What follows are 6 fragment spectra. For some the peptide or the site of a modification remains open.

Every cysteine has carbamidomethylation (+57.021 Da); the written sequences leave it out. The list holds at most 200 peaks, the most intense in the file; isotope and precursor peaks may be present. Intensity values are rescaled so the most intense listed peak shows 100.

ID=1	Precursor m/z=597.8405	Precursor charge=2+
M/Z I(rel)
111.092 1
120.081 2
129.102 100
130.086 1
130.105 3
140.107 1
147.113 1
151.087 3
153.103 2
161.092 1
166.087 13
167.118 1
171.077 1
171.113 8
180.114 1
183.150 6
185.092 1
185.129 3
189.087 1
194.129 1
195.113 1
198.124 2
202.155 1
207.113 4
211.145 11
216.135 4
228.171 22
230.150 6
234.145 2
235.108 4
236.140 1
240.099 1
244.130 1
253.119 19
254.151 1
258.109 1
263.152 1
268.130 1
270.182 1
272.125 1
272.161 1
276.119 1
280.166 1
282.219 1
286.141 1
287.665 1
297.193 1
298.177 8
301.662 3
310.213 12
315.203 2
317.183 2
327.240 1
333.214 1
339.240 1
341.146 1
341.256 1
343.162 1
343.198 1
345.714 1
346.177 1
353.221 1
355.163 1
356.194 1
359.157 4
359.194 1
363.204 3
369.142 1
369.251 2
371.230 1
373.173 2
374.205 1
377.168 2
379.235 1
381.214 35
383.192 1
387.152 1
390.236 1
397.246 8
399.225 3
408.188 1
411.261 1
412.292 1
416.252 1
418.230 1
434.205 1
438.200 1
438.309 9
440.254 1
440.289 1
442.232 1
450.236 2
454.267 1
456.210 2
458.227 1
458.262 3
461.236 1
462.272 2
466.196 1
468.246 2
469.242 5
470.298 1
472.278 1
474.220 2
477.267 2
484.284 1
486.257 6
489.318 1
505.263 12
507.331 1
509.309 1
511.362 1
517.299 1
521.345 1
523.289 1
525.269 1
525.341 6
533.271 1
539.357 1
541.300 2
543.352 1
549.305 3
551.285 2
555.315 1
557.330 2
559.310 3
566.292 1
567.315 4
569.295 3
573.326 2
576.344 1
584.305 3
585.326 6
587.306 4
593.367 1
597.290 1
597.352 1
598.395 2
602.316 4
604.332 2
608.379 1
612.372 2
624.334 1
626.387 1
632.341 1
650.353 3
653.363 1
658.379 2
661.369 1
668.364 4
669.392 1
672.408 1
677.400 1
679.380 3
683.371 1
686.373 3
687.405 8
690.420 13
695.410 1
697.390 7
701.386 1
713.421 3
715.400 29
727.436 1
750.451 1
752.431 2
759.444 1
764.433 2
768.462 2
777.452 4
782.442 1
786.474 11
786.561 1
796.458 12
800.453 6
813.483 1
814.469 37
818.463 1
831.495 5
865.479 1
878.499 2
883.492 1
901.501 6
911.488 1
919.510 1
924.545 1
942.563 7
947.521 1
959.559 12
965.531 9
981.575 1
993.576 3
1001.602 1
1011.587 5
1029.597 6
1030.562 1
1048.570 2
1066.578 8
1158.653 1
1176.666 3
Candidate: KTSTSPIVKSF (confidence 90%)
PTMs: none
Molecular formula: C54H91N13O17
Calculated mass: 1193.6656 Da
Precursor mass error: +0.7 ppm
Share of listed intensity explained: 56%
Order not shown by the fragments: none
Matched peaks:
  814.469 b8
  381.214 y3
  715.400 b7
  228.171 int(VK)
  253.119 y2
  166.087 y1
  690.420 y6
  796.458 b8-H2O
  310.213 int(PIV)
  505.263 b5
  786.474 a8
  211.145 int(PI)
  438.309 int(PIVK)
  965.531 y9
  1066.578 y10
  298.177 int(SPI)
  397.246 int(SPIV)
  687.405 a7
  697.390 b7-H2O
  942.563 b9
  183.150 int(PI-CO)
  525.341 int(PIVKS)
  1029.597 b10
  230.150 b2
  1011.587 b10-H2O
  602.316 b6
  777.452 y7
  216.135 int(KS)
  235.108 y2-H2O
  399.225 b8-NH3++
  363.204 y3-H2O
  584.305 b6-H2O
  301.662 b6++
  120.081 imm(F)
  198.124 int(KS-H2O)
  878.499 y8
  373.173 int(STSP)
  377.168 int(TSTS)
  315.203 int(VKS)
  317.183 b3
  477.267 a5
  1048.570 y10-H2O
  462.272 y4-H2O
  189.087 int(TS)
  418.230 b4
  947.521 y9-H2O
  258.109 int(STS-H2O)
  171.077 int(TS-H2O)
  1001.602 a10
  280.166 int(SPI-H2O)
  672.408 y6-H2O
  244.130 b5-H2O++
  268.130 int(TSP-H2O)
  185.092 int(SP)
  759.444 y7-H2O
  297.193 int(VKS-H2O)
  593.367 y5
  202.155 a2
  576.344 y5-NH3
  390.236 a4
  276.119 int(STS)
  161.092 int(TS-CO)
  924.545 b9-H2O
  286.141 int(TSP)
  341.256 int(IVK)
  345.714 y6++

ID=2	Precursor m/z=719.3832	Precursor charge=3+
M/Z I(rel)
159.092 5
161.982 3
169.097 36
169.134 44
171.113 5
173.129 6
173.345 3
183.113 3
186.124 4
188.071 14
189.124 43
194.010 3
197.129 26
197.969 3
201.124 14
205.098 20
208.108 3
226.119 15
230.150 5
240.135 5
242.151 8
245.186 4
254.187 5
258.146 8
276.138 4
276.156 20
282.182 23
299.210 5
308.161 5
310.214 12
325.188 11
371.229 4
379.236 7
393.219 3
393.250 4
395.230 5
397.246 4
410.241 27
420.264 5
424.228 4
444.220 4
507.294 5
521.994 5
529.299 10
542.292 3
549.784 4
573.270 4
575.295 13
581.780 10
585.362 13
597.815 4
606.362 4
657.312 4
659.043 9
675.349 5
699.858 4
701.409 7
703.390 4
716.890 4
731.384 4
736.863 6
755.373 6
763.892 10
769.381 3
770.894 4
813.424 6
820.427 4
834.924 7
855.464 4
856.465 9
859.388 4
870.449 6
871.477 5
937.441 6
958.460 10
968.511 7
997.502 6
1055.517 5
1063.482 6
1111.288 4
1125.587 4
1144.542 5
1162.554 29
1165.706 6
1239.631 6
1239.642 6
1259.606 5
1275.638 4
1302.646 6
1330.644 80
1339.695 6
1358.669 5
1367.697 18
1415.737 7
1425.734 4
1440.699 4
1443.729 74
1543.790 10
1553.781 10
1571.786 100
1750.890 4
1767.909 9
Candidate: no peptide assigned

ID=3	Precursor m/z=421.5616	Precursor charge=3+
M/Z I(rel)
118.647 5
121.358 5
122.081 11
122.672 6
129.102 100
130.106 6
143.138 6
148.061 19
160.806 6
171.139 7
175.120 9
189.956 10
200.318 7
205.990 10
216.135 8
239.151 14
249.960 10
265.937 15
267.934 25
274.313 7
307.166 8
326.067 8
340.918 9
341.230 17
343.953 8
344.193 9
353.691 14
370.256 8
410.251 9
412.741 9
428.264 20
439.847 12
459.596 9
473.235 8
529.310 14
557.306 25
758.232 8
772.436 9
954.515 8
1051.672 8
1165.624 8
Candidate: RAISESKQKSE (confidence 95%)
PTMs: none
Molecular formula: C51H91N17O20
Calculated mass: 1261.6626 Da
Precursor mass error: +0.3 ppm
Share of listed intensity explained: 28%
Organism: Caenorhabditis elegans
Order not shown by the fragments: R1-I3, S6-K7, Q8-S10
Matched peaks:
  557.306 b5
  428.264 b4
  148.061 y1
  341.230 b3
  529.310 a5
  353.691 y6++
  772.436 b7
  410.251 b4-H2O
  344.193 int(SKQ)
  473.235 y4-H2O

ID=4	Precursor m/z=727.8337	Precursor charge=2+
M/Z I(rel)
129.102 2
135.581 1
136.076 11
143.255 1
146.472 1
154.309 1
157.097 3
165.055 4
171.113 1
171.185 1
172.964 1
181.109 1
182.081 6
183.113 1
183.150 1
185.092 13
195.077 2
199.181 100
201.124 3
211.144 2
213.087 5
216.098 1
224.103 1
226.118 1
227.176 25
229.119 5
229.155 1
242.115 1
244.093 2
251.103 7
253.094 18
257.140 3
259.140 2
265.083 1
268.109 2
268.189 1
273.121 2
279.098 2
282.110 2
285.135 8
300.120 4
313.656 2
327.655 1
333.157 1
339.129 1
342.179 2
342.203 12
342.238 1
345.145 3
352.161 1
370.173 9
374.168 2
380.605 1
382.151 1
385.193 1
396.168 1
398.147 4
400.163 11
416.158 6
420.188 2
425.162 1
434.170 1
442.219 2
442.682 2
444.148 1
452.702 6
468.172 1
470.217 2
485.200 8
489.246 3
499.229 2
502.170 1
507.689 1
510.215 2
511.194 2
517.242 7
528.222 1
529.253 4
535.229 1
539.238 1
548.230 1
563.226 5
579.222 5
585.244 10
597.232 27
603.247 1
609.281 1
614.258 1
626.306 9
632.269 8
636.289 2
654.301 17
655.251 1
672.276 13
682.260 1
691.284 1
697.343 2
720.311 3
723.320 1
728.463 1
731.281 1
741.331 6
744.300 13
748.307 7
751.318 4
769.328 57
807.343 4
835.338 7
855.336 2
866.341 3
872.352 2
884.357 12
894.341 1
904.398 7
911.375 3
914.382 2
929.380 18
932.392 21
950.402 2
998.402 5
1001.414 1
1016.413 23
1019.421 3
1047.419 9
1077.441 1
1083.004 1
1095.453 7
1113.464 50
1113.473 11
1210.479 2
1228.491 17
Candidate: LIDPSGQFHDYY (confidence 99%)
PTMs: none
Molecular formula: C68H91N15O21
Calculated mass: 1453.6514 Da
Precursor mass error: +1.0 ppm
Share of listed intensity explained: 61%
Organism: Caenorhabditis elegans
Order not shown by the fragments: H9-D10
Matched peaks:
  199.181 a2
  1113.464 y9
  597.232 y4
  227.176 b2
  1016.413 y8
  253.094 int(HD)
  929.380 y7
  654.301 int(PSGQFH)
  1228.491 y10
  744.300 y5
  185.092 int(PS)
  342.203 b3
  136.076 imm(Y)
  400.163 int(FHD)
  370.173 int(PSGQ)
  285.135 int(FH)
  1095.453 y9-H2O
  251.103 int(DY-CO)
  517.242 int(PSGQF)
  416.158 int(HDY)
  182.081 y1
  213.087 int(DP)
  579.222 y4-H2O
  563.226 int(FHDY)
  229.119 int(ID)
  998.402 y8-H2O
  300.120 int(DPS)
  157.097 int(PS-CO)
  345.145 y2
  257.140 int(FH-CO)
  911.375 y7-H2O
  201.124 int(ID-CO)
  489.246 b9-H2O++
  282.110 int(DPS-H2O)
  470.217 int(GQFH)
  1210.479 y10-H2O
  279.098 int(DY)
  855.336 y6-NH3
  273.121 int(SGQ)
  420.188 int(SGQF)
  872.352 y6
  242.115 int(PSG)
  333.157 int(GQF)
  548.230 y9-H2O++
  528.222 int(QFHD)
  224.103 int(PSG-H2O)

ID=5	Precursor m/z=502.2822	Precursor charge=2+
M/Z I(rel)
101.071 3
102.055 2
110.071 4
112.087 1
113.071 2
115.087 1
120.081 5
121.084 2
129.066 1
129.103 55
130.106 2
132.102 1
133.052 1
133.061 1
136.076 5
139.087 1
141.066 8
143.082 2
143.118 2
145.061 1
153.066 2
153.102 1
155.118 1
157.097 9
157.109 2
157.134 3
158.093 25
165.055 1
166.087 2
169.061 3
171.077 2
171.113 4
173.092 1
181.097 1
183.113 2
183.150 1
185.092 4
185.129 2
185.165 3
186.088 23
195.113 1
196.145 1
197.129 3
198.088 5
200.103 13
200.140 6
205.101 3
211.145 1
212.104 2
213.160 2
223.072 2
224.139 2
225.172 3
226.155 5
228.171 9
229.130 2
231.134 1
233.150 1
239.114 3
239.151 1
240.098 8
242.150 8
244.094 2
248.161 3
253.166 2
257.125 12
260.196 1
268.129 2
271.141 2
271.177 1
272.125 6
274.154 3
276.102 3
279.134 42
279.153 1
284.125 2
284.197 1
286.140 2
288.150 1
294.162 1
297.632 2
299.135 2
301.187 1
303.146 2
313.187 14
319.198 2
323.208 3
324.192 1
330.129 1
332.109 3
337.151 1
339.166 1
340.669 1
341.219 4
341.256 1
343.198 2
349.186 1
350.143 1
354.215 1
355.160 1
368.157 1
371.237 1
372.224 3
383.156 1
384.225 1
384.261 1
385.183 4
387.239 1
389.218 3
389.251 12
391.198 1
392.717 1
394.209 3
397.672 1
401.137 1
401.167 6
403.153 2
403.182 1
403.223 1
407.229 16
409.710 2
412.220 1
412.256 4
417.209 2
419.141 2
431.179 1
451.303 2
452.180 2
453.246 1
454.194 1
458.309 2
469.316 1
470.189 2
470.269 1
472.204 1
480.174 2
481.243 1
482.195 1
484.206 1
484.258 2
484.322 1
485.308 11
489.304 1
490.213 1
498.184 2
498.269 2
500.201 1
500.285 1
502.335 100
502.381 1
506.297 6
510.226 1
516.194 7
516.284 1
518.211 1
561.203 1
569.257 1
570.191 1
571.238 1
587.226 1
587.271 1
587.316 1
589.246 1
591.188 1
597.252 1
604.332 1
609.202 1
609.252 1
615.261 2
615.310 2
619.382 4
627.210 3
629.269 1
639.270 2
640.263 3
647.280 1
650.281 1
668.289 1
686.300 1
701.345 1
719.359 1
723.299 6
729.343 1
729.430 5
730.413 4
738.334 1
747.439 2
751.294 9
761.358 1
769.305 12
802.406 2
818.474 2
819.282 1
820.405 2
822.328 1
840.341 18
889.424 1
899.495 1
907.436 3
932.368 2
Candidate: NAAQIVKPY (confidence 99%)
PTMs: none
Molecular formula: C46H74N12O13
Calculated mass: 1002.5498 Da
Precursor mass error: +0.0 ppm
Share of listed intensity explained: 27%
Organism: Caenorhabditis elegans
Order not shown by the fragments: N1-A2, P8-Y9
Matched peaks:
  279.134 y2
  158.093 a2
  186.088 b2
  407.229 y3
  313.187 int(AQI)
  257.125 b3
  240.098 b3-NH3
  506.297 y4
  136.076 imm(Y)
  619.382 y5
  730.413 y6-NH3
  341.219 int(QIV)
  385.183 b4
  412.256 int(AQIV)
  389.218 y3-H2O
  101.071 imm(Q)
  169.061 b2-NH3
  239.114 b3-H2O
  271.141 int(AAQ)
  498.269 b5
  747.439 y6
  229.130 a3
  818.474 y7
  341.256 int(IVK)
  384.225 int(AAQI)
  368.157 b4-NH3
  469.316 int(QIVK)
  354.215 b7-H2O++
  481.243 b5-NH3

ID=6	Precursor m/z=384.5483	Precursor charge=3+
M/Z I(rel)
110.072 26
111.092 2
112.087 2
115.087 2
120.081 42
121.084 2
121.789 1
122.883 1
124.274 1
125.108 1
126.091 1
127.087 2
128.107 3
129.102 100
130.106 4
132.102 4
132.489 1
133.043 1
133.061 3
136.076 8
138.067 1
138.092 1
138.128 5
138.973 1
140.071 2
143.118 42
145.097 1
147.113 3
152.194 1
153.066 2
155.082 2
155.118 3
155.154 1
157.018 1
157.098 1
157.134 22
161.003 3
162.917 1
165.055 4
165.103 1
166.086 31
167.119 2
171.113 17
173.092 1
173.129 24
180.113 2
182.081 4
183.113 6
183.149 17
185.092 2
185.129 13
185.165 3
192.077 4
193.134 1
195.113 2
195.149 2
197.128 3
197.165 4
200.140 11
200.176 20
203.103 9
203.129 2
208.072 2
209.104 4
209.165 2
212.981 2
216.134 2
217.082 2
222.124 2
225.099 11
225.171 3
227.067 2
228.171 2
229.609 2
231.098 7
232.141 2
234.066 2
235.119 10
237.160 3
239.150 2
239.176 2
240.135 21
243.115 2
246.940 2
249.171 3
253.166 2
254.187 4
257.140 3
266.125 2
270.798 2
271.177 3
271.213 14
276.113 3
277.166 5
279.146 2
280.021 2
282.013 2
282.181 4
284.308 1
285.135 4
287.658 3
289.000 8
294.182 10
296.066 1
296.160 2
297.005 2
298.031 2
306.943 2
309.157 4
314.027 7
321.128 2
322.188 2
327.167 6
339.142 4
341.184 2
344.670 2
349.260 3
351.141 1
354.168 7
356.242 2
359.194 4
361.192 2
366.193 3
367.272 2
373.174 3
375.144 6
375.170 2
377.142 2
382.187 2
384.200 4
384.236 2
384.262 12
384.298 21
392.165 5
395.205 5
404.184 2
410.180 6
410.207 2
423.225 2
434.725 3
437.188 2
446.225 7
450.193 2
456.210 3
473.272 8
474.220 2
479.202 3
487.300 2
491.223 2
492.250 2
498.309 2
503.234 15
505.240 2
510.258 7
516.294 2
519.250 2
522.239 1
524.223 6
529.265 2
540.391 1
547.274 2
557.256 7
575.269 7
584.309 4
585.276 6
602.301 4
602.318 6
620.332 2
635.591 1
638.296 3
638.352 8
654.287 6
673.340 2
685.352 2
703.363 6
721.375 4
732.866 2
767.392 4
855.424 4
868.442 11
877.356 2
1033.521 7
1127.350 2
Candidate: LAVTEKSEKF (confidence 99%)
PTMs: none
Molecular formula: C52H86N12O17
Calculated mass: 1150.6234 Da
Precursor mass error: -0.3 ppm
Share of listed intensity explained: 17%
Organism: Caenorhabditis elegans
Order not shown by the fragments: L1-A2
Matched peaks:
  120.081 imm(F)
  166.086 y1
  157.134 a2
  185.129 b2
  868.442 y7
  294.182 y2
  638.352 y5
  510.258 y4
  767.392 y6
  434.725 y7++
  423.225 y3
  492.250 y4-H2O
  121.084 imm(F) isotope
  167.119 b2-H2O

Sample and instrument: The sample analysed here came from Caenorhabditis elegans. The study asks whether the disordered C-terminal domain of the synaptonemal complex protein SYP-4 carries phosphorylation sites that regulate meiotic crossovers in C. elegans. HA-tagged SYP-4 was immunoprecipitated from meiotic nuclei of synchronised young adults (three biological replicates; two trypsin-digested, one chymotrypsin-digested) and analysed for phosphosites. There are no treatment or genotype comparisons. The protease used was chymotrypsin.